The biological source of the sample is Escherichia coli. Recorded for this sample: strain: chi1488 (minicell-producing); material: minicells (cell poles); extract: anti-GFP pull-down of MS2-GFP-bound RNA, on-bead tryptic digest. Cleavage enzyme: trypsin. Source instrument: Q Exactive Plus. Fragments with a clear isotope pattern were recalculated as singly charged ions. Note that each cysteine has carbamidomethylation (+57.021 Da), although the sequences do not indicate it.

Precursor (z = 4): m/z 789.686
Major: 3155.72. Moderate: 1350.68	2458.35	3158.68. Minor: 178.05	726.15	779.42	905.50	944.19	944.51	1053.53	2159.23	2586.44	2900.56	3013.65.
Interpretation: AAIADGAKPSDLNRPGHVFPLRAQAGGVLTR (about even, 60%); else anything else (about even, 40%)
Measured neutral mass: 3154.715 Da
Annotated peaks:
2159.23 y20
2458.35 y23
2586.44 y24
905.50 y26^3+
2900.56 y28
3013.65 y29
3155.72 parent